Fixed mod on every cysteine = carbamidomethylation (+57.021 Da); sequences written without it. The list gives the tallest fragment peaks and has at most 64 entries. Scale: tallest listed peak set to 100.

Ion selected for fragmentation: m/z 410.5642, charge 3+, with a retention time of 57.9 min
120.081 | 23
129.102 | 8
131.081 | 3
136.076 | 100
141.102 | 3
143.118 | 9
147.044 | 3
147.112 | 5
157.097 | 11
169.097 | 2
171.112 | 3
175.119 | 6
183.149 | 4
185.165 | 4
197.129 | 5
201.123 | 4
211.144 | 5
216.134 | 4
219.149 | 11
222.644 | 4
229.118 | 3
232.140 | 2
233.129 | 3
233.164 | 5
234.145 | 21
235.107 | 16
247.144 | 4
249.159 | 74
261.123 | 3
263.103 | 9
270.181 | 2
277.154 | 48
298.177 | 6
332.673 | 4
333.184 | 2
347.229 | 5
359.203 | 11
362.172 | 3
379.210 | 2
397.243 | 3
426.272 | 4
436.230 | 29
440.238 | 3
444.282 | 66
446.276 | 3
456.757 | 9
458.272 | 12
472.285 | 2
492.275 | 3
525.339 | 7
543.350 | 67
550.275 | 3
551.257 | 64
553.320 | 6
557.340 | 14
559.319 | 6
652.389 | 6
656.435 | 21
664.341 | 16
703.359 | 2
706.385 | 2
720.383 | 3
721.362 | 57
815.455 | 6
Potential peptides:
- FVAPYVLQHR | 0.99
Calculated monoisotopic mass: 1228.6717 Da
Intensity explained: 21%
Bonds covered: 7 of 9
Observed mass: 1228.671 Da
Residues the ladder does not order: F1-V2, Q8-H9
Explained peaks: 120.081 [imm(F)], 136.076 [imm(Y)], 175.119 [y(1)], 219.149 [a(2)], 247.144 [b(2)], 379.210 [LQH internal], 440.238 [y(3)], 456.757 [y(7)++], 492.275 [y(8)++], 553.320 [y(4)], 652.389 [y(5)], 815.455 [y(6)]
Further peaks fit a co-eluting peptide: YLVPLSK [z=2] - 147.112 [y(1)], 234.145 [y(2)], 277.154 [b(2)], 347.229 [y(3)], 444.282 [y(4)], 543.350 [y(5)], 656.435 [y(6)]

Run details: The protease here was trypsin. Instrument = Orbitrap Exploris 480; fragmentation = HCD.